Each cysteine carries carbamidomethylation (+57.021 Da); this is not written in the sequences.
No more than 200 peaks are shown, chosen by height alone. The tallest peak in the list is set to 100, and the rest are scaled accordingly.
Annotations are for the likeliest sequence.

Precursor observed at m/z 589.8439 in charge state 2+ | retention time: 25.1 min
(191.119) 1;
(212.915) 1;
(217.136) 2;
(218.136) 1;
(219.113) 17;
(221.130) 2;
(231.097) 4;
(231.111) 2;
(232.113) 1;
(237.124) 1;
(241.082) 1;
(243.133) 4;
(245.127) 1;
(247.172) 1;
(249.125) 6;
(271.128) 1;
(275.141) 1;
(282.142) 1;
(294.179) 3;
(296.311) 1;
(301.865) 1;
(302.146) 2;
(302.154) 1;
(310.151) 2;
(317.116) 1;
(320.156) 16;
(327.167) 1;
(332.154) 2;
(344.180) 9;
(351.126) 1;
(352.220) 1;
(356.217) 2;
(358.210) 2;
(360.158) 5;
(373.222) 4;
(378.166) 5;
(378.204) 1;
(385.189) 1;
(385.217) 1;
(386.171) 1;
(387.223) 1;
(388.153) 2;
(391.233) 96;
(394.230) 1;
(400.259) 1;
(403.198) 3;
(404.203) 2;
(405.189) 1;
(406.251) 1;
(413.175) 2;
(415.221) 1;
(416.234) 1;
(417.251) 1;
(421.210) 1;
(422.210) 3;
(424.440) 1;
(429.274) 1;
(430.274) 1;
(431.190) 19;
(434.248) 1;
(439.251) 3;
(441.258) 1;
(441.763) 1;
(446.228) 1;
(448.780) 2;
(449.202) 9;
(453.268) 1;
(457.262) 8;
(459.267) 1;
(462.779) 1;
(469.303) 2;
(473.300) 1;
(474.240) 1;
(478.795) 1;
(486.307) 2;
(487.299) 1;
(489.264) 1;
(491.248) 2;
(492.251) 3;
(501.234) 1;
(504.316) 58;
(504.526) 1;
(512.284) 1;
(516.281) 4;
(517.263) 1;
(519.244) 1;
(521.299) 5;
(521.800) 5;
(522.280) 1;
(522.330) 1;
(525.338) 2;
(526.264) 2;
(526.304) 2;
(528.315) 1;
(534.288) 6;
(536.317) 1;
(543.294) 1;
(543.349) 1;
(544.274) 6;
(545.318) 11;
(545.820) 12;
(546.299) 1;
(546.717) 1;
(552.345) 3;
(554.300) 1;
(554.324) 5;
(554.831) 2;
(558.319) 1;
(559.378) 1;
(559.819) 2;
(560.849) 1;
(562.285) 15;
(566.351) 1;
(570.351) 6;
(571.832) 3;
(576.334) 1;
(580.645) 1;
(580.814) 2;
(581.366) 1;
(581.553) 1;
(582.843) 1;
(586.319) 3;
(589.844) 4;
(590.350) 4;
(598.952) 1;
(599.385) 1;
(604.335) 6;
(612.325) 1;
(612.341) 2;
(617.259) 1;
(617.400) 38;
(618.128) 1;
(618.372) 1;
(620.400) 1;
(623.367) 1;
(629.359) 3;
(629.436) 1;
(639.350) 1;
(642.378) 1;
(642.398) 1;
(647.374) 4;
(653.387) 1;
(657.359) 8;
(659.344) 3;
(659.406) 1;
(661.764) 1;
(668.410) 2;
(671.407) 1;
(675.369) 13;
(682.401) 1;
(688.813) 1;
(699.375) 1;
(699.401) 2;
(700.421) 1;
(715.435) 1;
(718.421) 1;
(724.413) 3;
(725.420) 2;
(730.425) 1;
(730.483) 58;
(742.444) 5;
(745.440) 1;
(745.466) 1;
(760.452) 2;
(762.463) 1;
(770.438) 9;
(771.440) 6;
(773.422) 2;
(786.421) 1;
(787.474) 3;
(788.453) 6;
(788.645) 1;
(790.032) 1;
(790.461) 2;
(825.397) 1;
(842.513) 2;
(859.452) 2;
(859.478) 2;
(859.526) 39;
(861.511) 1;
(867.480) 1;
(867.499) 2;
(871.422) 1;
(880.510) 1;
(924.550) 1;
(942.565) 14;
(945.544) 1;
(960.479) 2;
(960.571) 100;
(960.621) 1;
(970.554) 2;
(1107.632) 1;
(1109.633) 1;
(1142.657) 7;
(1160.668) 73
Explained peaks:
* 191.119 = a2
* 219.113 = b2
* 221.130 = int(FT-CO)
* 231.097 = int(TE)
* 231.111 = int(FT-H2O)
* 243.133 = int(EL)
* 245.127 = int(PF)
* 249.125 = int(FT)
* 294.179 = y2
* 302.146 = b3-H2O
* 320.156 = b3
* 344.180 = int(TEL)
* 356.217 = int(ELL)
* 358.210 = int(LPF)
* 373.222 = y3-H2O
* 378.166 = int(FTE)
* 391.233 = y3
* 421.210 = a4
* 431.190 = b4-H2O
* 449.202 = b4
* 457.262 = int(TELL)
* 469.303 = int(ELLL)
* 486.307 = y4-H2O
* 491.248 = int(FTEL)
* 504.316 = y4
* 534.288 = a5
* 544.274 = b5-H2O
* 545.318 = y9-H2O²⁺
* 545.820 = y9-H2O²⁺ M+1
* 554.324 = y9²⁺
* 554.831 = y9²⁺ M+1
* 562.285 = b5
* 589.844 = precursor²⁺
* 590.350 = precursor²⁺ M+1
* 617.400 = y5
* 647.374 = a6
* 657.359 = b6-H2O
* 675.369 = b6
* 730.483 = y6
* 760.452 = a7
* 770.438 = b7-H2O
* 771.440 = b7-H2O M+1
* 788.453 = b7
* 859.526 = y7
* 867.499 = b8-H2O
* 942.565 = y8-H2O
* 960.571 = y8
* 1107.632 = y9
Interpretation: AFTELLLPFK, probability 0.99
Modifications: none
Chemical formula: C59H91N11O14
Share of listed intensity explained: 69%
Bonds covered: 8 of 9
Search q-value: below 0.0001
From protein: TPR repeat-containing protein (Amuc_0316, B2UMV2)
Protein positions: 137-146
Taxon: Akkermansia muciniphila

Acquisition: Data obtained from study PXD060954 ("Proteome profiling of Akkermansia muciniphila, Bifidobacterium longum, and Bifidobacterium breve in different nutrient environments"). The specimen is from Akkermansia muciniphila ATCC BAA-835. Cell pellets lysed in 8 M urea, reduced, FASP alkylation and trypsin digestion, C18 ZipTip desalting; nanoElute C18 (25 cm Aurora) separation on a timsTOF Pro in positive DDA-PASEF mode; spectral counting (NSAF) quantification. Conditions of this sample: strain: ATCC BAA-835; treatment: monoculture; medium: BHI base medium; material: cell pellet; time: 24 h. Digestion: trypsin. The experiment used timsTOF Pro as its mass spectrometer.